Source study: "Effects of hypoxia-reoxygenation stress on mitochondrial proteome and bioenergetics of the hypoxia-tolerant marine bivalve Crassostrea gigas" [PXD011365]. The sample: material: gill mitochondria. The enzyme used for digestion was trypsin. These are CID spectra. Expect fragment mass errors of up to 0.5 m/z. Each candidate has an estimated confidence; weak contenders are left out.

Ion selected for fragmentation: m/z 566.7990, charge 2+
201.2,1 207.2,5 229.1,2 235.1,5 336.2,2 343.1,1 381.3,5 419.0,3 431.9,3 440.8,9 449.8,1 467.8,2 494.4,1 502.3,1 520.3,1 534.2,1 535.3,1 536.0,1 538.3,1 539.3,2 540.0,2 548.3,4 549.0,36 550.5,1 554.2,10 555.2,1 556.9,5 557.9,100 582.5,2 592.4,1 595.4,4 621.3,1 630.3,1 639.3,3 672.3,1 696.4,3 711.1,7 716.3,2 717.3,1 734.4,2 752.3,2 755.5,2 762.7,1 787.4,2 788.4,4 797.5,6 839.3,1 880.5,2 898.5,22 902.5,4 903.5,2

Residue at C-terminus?
Lysine, K.

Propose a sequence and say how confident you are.
SFTTTTLSFK
Confidence in the match: confident

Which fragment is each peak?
{"207.2": "a2", "235.1": "b2", "381.3": "y3", "440.8": "y8-H2O^2+", "557.9": "p-H2O^2+", "595.4": "y5", "639.3": "b6", "696.4": "y6", "734.4": "b7-H2O", "797.5": "y7", "880.5": "y8-H2O", "898.5": "y8"}

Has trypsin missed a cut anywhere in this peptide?
There are none.

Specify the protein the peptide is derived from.
Tyrosine-protein kinase ephrin type A/B receptor-like domain-containing protein (CGI_10011252, K1R7Y6), residues 337 to 346.

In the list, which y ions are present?
y3, y5, y6, y7 and y8.

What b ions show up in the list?
b2 and b6.